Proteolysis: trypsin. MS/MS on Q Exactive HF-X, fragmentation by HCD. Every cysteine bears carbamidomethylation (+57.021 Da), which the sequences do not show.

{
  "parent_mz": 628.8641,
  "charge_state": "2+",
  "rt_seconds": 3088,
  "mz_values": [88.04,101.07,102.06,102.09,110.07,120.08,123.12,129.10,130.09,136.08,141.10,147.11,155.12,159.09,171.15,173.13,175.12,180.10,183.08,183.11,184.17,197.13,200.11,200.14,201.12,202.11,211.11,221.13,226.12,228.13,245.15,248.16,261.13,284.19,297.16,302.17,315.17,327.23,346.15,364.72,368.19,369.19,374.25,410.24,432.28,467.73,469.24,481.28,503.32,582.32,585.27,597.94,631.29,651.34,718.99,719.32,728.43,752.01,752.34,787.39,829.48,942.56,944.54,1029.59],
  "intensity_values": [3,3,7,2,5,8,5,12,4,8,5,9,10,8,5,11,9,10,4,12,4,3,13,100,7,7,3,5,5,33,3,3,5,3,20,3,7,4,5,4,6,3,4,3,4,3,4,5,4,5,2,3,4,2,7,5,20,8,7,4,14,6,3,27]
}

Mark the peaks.
147.11 y1+ +K, 248.16 y2+ +T, 432.28 y4+ +AI, 503.32 y5+ +A, 728.43 y7+ +PQ, 364.72 y7++, 829.48 y8+ +T, 942.56 y9+ +I, 1029.59 y10+ +S, 228.13 b2+ +NI, 315.17 b3+ +S, 129.10 y1-H2O+, 130.09 y1-NH3+, 211.11 b2-NH3+, 297.16 b3-H2O+, 410.24 b4-H2O+, 200.14 a2+, 173.13 int. IS-CO, 183.11 int. IS-H2O, 201.12 int. IS, 226.12 int. PQ, 302.17 int. SIT, 368.19 int. PQAA, 481.28 int. PQAAI, 582.32 int. PQAAIT, 101.07 imm Q

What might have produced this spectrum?
NISITPQAAITK
Posterior probability: 99%

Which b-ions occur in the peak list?
b2 and b3.

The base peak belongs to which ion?
The peak at m/z 200.14 is the ion a2+, which here means the first 2 residues (NI), charge 1+, minus CO.

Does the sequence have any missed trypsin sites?
No missed sites.